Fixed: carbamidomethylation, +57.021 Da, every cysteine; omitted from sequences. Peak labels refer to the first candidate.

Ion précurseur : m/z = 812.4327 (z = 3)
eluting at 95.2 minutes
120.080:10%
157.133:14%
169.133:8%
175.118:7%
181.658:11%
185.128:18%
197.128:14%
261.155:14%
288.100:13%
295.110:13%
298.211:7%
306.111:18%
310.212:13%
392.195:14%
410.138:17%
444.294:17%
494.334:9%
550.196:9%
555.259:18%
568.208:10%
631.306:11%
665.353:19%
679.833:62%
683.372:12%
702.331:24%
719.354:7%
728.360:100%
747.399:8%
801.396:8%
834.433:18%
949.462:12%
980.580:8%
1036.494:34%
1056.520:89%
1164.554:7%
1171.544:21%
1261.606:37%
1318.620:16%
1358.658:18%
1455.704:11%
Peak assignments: y1 +R (175.118); y4 +GLV (444.294); y7 +STD (747.399); y8 +S (834.433); y9 +D (949.462); y10 +S (1036.494); y11 +Q (1164.554); y12 +P (1261.606); y12^2 (631.306); y13 +P (1358.658); y13^2 (679.833); y14 +P (1455.704); y14^2 (728.360); b2 +AL (185.128); b3 +L (298.211); b5 +PV (494.334); b11 (980.580); y14-H2O^2 (719.354); a2 (157.133); internal PV-CO (169.133); internal PV (197.128); internal LPV (310.212)
Interpretation: ALLPVITGAGSPPPQSDSSTDGLVR (high, 99%)
PTMs: none; Molecular formula: C105H175N29O37; Share of listed intensity explained: 57%; Bonds covered: 13 of 24; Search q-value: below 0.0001; Source protein: Glucose-6-phosphate isomerase (pgi, P9WN69); Taxon: Mycobacterium tuberculosis; Stretches of unproven order: A1-L2, P4-V5, I6-S11, S19-D21, G22-V24
Likely interfering peptide: GTM[+15.9949]FDPSAVFYMNK/2 at m/z 812.36, with y2 (261.155); b3 (306.111); y3 (392.195); y4 (555.259); b5 (568.208); y5 (702.331); y6 (801.396); y9 (1056.520); y10 (1171.544); y11 (1318.620)

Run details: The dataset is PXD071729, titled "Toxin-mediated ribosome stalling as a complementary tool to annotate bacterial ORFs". Source species: Mycobacterium tuberculosis H37Rv. Digestion: trypsin. MS/MS acquired on Orbitrap Eclipse.